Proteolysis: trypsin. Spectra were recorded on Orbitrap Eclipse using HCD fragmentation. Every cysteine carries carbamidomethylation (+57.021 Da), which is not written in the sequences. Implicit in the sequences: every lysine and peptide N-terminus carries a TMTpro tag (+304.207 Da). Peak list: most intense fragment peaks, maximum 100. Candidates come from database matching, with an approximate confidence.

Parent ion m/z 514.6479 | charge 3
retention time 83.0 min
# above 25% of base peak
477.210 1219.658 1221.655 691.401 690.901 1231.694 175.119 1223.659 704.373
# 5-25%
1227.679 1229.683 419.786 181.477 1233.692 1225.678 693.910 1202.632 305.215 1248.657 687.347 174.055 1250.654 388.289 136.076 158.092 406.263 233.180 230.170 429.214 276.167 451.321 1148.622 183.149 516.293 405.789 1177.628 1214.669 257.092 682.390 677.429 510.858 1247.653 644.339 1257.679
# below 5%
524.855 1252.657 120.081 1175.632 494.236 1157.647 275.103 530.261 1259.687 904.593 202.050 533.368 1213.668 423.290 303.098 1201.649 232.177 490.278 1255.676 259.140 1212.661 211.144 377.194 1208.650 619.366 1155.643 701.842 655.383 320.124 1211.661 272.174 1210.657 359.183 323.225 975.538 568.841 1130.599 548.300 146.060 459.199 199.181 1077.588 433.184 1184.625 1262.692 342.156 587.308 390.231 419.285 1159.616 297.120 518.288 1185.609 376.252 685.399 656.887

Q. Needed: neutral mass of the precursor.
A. The calculation (m/z − 1.00728) × 3 returns 1540.922 Da.

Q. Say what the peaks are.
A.
ion	m/z
y1+ +R	175.119
y2+ +T	276.167
y3+ +W(diox)	494.236
y5+ +PI	704.373
y6++ +K	568.841
b1+ +T	406.263
b2++ +K	419.786
b4++ +PI	524.855
y1-NH3+	158.092
y2-NH3+	259.140
y3-NH3+	477.210
y5-NH3+	687.347
int. PIW(diox)	429.214
int. PIW(diox)T	530.261
whole tag	305.215

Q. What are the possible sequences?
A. TKPIW(diox)TR
Confidence: 0.90
Also possible: -

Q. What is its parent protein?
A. Heat shock protein HSP 90-alpha A2 (HSP90AA2P, Q14568, Homo sapiens), residues 292 to 298 (shared; other genes: 7).

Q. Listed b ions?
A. b1, b2 and b4.

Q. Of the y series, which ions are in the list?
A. y1, y2, y3, y5 and y6.

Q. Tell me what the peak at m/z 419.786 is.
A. That's b2++ at m/z 419.786, in other words the first 2 residues (TK), charge 2+.